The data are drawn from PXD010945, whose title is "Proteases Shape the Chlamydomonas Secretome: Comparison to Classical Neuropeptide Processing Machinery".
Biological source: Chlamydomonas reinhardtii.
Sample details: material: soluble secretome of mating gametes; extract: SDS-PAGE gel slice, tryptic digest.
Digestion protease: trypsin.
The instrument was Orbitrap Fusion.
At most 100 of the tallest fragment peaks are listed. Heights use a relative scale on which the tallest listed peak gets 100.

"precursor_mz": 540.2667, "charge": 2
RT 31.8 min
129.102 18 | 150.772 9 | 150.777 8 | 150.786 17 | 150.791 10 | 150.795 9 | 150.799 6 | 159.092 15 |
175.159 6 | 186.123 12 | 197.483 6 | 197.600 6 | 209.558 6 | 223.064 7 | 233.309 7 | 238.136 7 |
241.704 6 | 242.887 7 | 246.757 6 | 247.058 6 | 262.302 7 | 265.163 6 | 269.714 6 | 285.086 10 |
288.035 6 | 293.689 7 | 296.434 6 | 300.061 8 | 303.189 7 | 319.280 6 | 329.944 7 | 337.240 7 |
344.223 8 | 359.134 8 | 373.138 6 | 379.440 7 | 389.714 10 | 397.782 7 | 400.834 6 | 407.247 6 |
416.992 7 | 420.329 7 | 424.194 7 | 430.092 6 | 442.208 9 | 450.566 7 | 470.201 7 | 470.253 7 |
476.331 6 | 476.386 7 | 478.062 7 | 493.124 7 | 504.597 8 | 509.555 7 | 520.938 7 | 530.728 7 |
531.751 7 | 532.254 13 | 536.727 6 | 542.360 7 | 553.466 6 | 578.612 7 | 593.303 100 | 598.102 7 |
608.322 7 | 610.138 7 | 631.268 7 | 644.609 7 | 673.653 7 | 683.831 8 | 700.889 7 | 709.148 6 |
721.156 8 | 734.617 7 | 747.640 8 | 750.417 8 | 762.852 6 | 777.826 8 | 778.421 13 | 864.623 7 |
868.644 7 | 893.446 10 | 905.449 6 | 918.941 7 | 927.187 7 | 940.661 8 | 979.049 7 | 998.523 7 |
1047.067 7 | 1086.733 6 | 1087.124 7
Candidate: WDGKPYSAR, confident
Chemical formula: C49H70N14O14 | Calculated monoisotopic mass: 1078.5196 Da | Precursor error: -0.7 ppm | Explained intensity: 22% | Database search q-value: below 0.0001 | Protein: fructose-bisphosphatase (CHLRE_12g510650v5, A8IKQ0) | Observed mass: 1078.519 Da | Order not shown by the fragments: P5-R9
Peak labels:
159.092  imm W
359.134  b3
389.714  y7^2
470.201  b4-17
531.751  parent-17^2
593.303  y5
778.421  y7
893.446  y8